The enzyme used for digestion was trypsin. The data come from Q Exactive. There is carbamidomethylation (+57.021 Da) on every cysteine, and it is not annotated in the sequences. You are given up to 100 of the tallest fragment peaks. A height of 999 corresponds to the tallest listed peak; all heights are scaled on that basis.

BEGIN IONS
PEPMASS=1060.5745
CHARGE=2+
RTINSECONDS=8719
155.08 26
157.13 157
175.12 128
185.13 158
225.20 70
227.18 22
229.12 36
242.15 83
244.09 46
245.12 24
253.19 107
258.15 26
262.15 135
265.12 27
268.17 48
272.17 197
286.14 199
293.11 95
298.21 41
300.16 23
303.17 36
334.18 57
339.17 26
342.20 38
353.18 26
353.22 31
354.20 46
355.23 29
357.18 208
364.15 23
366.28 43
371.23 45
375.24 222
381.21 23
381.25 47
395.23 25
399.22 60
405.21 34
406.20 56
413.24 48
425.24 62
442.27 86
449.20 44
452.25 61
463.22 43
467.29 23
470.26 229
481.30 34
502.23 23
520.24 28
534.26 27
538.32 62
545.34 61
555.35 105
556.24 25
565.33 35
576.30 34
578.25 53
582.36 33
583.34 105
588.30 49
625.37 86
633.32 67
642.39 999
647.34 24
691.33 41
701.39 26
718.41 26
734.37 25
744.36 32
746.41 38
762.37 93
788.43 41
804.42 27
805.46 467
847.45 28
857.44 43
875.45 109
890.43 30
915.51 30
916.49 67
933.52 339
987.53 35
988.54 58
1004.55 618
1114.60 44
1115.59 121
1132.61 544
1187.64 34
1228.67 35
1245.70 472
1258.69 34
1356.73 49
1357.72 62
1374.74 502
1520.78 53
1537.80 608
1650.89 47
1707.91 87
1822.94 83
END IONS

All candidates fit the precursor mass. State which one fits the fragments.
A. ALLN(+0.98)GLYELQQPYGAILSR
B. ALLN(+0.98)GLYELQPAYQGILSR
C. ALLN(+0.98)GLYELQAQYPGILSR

The answer is ALLN(+0.98)GLYELQAQYPGILSR, option C. Matched b and y ions stand at 19 for A, 20 for B and 24 for C.

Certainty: confident, 99%
Fragment matches:
  175.12 y(1)
  262.15 y(2)
  375.24 y(3)
  545.34 y(5)
  642.39 y(6)
  805.46 y(7)
  933.52 y(8)
  1004.55 y(9)
  1132.61 y(10)
  1245.70 y(11)
  1374.74 y(12)
  1537.80 y(13)
  1650.89 y(14)
  1707.91 y(15)
  1822.94 y(16)
  185.13 b(2)
  298.21 b(3)
  413.24 b(4)
  470.26 b(5)
  583.34 b(6)
  746.41 b(7)
  875.45 b(8)
  988.54 b(9)
  1187.64 b(11)
  245.12 y(2)-NH3
  625.37 y(6)-NH3
  788.43 y(7)-NH3
  915.51 y(8)-H2O
  916.49 y(8)-NH3
  987.53 y(9)-NH3
  1114.60 y(10)-H2O
  1115.59 y(10)-NH3
  1228.67 y(11)-NH3
  1356.73 y(12)-H2O
  1357.72 y(12)-NH3
  1520.78 y(13)-NH3
  395.23 b(4)-H2O
  452.25 b(5)-H2O
  565.33 b(6)-H2O
  857.44 b(8)-H2O
  157.13 a(2)
  442.27 a(5)
  555.35 a(6)
  718.41 a(7)
  847.45 a(8)
  155.08 int. PG
  227.18 int. LL
  229.12 int. LN(+0.98)
  242.15 int. LQ
  265.12 int. YE-CO
  268.17 int. PGI
  286.14 int. LN(+0.98)G
  293.11 int. YE
  334.18 int. GLY
  342.20 int. LLN(+0.98)
  371.23 int. GILS
  381.25 int. PGIL
  399.22 int. LLN(+0.98)G
  406.20 int. LYE
  449.20 int. N(+0.98)GLY
  463.22 int. GLYE
  534.26 int. YELQ